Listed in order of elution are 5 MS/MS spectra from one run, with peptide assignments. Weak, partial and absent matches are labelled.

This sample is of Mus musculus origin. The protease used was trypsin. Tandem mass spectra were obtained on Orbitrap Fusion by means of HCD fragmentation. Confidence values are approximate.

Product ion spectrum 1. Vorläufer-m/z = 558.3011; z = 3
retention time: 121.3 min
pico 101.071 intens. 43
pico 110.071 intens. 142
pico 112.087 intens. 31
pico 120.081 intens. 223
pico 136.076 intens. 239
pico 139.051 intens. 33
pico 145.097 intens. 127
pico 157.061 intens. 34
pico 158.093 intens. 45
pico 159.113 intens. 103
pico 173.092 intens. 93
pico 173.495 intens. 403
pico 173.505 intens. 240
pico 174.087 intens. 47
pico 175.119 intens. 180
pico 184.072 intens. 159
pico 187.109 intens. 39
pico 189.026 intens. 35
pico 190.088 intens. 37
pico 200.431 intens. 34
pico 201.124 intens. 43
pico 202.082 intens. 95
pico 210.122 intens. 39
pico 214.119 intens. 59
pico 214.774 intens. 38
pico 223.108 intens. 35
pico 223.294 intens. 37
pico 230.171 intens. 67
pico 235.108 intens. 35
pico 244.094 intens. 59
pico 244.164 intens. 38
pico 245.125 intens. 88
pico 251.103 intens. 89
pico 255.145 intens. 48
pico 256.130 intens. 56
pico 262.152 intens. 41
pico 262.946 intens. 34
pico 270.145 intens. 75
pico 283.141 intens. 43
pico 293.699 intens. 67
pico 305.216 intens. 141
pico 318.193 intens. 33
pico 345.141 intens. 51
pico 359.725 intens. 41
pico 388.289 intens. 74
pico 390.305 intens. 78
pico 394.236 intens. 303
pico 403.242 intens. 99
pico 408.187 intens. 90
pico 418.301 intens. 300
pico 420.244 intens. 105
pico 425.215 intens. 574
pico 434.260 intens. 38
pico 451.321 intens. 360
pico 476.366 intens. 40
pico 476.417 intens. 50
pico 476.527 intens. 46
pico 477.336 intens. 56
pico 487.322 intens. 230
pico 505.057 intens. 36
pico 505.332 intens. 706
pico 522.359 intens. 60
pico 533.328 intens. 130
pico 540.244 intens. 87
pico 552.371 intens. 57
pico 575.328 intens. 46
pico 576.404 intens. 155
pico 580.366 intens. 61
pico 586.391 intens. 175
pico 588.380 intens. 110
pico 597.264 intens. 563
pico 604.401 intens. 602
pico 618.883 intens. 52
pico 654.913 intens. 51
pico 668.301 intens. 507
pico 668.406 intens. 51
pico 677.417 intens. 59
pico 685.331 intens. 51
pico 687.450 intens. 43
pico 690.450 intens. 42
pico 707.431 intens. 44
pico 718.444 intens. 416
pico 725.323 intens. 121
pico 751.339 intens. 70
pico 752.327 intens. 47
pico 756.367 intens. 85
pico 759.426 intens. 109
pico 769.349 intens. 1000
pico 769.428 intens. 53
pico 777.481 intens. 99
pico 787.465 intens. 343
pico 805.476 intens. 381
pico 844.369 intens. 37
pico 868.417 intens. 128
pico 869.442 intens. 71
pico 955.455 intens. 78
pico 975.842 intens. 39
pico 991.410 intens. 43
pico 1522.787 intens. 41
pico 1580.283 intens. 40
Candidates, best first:
* (+304.21)-LSVNSVTAGDYSR [high]
Modifications: a TMTpro tag on the N-terminus
Elemental formula: C65[13C]7H118N18[15N]2O25
Calculated monoisotopic mass: 1671.8753 Da
Explained intensity: 65%
Species: Mus musculus
Neutral mass: 1671.881 Da
Stretches of unproven order: none
Marked peaks:
112.087  Imm-R-NH3
136.076  Imm-Y
145.097  internal TA-CO
158.093  y1-NH3
159.113  internal SV-CO
173.092  internal TA
174.087  internal NS-CO
175.119  y1
184.072  internal NS-H2O
187.109  internal SV
201.124  internal VT
202.082  internal NS
214.119  internal VN
223.108  internal YS-CO
244.094  internal AGD
245.125  y2-NH3
251.103  internal YS
262.152  y2
305.216  intact tag
345.141  internal TAGD
390.305  a1
408.187  y3-NH3
418.301  b1
425.215  y3
477.336  a2
487.322  b2-H2O
505.332  b2
540.244  y4
576.404  a3
586.391  b3-H2O
597.264  y5
604.401  b3
668.301  y6
690.450  a4
718.444  b4
751.339  y7-H2O
752.327  y7-NH3
769.349  y7
777.481  a5
787.465  b5-H2O
805.476  b5
868.417  y8
955.455  y9

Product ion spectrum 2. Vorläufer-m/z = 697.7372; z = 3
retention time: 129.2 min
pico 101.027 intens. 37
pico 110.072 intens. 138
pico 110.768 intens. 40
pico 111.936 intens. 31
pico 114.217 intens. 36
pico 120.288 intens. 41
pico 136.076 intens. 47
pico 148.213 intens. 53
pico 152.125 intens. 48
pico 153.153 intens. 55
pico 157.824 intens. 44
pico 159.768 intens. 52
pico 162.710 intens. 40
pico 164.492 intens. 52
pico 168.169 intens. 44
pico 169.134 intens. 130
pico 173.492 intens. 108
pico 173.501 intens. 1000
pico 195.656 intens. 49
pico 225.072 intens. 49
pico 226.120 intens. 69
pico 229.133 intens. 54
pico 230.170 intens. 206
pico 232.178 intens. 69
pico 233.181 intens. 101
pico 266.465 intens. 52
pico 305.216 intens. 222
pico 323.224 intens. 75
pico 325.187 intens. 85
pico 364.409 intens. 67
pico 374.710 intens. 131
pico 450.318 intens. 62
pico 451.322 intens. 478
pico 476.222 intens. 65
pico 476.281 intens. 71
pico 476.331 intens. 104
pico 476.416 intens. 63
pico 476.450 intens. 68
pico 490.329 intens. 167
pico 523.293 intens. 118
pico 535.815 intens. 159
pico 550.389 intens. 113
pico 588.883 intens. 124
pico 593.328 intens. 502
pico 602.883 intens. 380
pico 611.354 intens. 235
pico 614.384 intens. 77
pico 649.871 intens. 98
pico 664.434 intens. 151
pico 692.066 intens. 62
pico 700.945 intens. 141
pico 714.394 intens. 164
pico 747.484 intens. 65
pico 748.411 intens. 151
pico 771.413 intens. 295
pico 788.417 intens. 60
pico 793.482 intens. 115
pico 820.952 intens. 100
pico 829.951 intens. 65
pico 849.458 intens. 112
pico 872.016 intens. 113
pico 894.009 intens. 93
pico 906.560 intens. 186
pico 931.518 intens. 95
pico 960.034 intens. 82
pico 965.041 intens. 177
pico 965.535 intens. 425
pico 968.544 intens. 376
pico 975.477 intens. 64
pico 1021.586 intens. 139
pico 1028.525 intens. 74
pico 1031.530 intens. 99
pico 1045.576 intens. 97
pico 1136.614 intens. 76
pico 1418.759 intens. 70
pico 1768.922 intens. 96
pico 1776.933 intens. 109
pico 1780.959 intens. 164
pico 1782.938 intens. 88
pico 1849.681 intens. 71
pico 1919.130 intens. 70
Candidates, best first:
* (+304.21)-SMK(+304.21)DDLENVK(+304.21) [high]
Modifications: a TMTpro tag on the N-terminus, a TMTpro tag on K3 and a TMTpro tag on K10
Elemental formula: C72[13C]21H158N16[15N]6O28S
Calculated monoisotopic mass: 2090.1863 Da
Explained intensity: 29%
Species: Mus musculus
Neutral mass: 2090.190 Da
Stretches of unproven order: S1-M2
Marked peaks:
305.216  intact tag
451.322  y1
523.293  b2
535.815  b4++
550.389  y2
593.328  b5++
649.871  b6++
664.434  y3
692.066  precursor-NH3+++
714.394  b7++
771.413  b8++
793.482  y4
820.952  b9++
906.560  y5
1021.586  y6
1136.614  y7

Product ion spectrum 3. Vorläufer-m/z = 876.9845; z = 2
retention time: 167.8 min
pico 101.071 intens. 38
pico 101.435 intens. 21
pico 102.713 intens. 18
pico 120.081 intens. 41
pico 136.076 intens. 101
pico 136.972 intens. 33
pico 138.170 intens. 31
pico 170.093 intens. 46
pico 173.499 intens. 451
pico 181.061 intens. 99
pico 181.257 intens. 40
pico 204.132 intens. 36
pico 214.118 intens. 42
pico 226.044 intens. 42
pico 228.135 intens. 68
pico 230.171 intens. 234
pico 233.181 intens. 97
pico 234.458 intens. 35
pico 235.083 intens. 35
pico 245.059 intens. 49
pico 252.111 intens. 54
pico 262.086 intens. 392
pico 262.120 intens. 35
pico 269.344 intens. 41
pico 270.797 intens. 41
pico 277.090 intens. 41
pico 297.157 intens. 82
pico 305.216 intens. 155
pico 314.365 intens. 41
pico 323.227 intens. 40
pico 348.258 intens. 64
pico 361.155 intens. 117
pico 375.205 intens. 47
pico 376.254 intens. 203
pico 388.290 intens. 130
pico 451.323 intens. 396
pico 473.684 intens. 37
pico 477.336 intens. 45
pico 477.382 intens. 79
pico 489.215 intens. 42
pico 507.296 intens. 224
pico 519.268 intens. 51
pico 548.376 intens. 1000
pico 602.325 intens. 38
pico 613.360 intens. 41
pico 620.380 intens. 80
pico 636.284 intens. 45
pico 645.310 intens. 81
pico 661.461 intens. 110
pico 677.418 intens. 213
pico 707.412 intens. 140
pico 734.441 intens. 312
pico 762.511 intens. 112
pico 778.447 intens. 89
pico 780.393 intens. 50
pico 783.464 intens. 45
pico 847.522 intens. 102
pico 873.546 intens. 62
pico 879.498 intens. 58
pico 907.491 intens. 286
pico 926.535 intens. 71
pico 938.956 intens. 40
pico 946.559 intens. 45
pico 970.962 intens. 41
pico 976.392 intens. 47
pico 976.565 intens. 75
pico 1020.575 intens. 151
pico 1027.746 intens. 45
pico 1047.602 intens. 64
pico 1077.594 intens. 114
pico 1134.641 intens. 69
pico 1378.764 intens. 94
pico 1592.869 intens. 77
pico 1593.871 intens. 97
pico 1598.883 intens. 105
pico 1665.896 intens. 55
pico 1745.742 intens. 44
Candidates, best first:
* NM(+15.99)VQFNLQTLPK(+304.21) [high]
Modifications: oxidation on M2 and a TMTpro tag on K12
Elemental formula: C72[13C]7H130N18[15N]2O22S
Calculated monoisotopic mass: 1751.9565 Da
Explained intensity: 34%
Species: Mus musculus
Neutral mass: 1751.954 Da
Stretches of unproven order: N1-M2, N6-Q8
Marked peaks:
101.071  Imm-Q
120.081  Imm-F
245.059  b2-NH3
262.086  b2
297.157  b3-CH4SO
305.216  intact tag
361.155  b3
375.205  internal VQF
451.323  y1
489.215  b4
548.376  y2
636.284  b5
661.461  y3
762.511  y4
873.546  y5-NH3

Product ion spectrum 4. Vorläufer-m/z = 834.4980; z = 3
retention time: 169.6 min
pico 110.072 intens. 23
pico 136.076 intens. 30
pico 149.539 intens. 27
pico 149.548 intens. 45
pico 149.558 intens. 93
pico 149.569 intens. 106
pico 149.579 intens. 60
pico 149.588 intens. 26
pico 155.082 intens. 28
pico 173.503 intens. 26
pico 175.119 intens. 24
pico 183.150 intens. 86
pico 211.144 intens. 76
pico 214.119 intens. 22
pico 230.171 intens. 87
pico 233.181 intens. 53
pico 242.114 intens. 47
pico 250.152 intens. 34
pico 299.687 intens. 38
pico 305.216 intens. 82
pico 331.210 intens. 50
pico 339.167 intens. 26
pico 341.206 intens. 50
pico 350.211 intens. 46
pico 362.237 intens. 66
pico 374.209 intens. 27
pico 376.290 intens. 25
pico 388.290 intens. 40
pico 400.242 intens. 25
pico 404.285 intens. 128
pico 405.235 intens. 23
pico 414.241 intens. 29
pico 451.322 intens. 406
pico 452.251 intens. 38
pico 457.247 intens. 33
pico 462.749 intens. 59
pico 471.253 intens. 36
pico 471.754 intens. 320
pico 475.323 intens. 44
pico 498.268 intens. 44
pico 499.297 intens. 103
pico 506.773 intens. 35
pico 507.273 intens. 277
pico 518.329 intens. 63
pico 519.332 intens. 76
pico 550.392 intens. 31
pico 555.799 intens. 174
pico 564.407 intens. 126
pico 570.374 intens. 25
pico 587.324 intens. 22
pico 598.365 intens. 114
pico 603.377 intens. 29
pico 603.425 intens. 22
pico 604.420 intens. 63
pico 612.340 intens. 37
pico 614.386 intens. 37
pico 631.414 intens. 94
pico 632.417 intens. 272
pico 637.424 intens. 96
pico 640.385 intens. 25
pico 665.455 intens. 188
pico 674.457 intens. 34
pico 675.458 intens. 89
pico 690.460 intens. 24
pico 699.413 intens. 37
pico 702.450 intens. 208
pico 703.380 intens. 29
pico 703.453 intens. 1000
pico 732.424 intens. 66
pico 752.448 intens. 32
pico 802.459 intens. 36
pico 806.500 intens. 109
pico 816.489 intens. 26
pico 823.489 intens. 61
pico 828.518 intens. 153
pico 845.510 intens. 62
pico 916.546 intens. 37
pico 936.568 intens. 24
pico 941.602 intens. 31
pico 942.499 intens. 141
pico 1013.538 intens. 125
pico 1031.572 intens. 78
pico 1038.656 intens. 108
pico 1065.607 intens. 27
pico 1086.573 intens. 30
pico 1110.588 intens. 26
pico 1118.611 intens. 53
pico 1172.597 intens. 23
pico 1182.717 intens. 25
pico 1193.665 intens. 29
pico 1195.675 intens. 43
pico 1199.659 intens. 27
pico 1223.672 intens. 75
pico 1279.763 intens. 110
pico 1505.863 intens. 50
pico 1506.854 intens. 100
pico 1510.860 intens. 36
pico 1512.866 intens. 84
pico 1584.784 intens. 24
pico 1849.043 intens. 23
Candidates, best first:
* (+304.21)-VAHPVQLRSGNRIIM(+15.99)GK(+304.21) picked at isotope +1 [low]
Neutral mass: 2500.472 Da (M+1 peak)
Marked peaks:
110.072  Imm-H
305.216  intact tag
376.290  a1
404.285  b1
451.322  y1
475.323  b2
519.332  y6++
603.377  b8++
732.424  b11++
936.568  b6

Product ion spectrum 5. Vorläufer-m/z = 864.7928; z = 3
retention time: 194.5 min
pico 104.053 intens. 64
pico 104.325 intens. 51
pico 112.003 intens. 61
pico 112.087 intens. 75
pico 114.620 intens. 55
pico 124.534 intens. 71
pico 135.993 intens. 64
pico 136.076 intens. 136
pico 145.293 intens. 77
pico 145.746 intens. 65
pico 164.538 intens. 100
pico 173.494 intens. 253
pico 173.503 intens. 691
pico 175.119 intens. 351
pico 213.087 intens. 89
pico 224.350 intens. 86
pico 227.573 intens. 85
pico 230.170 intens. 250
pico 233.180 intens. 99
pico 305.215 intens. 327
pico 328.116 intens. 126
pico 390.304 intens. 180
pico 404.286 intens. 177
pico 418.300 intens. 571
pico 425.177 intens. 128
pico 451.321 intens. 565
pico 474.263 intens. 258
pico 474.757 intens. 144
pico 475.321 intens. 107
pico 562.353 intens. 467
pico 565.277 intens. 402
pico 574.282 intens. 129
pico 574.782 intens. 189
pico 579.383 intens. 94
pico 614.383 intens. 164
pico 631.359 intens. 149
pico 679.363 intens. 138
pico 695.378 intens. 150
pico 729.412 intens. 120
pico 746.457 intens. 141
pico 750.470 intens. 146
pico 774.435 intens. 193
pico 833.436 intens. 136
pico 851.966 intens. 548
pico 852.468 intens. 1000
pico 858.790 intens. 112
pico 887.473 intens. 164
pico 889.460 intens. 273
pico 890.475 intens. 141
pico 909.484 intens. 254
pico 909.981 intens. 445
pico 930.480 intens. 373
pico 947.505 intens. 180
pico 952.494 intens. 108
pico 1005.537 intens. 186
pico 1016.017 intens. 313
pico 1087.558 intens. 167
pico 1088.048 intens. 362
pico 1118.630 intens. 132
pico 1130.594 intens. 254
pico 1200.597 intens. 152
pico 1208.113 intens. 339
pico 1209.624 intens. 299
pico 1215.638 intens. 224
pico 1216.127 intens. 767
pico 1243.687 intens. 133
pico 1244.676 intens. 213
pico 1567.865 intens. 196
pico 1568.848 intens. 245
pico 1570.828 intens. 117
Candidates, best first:
* (+304.21)-LGSPDDGN(+0.98)SALLSLPGYRPTTR [very low]
Neutral mass: 2591.357 Da
Marked peaks:
112.087  Imm-R-NH3
136.076  Imm-Y
175.119  y1
305.215  intact tag
328.116  internal PDD
390.304  a1
418.300  b1
474.263  y4
475.321  b2
562.353  b3
774.435  b5
833.436  y7-NH3
852.468  y16++
858.790  precursor-H2O+++
889.460  b6
909.981  y17++
930.480  y8-NH3
947.505  y8
1016.017  y19++
1088.048  y21++
1130.594  y10-NH3
1209.624  b21++
1243.687  y11-NH3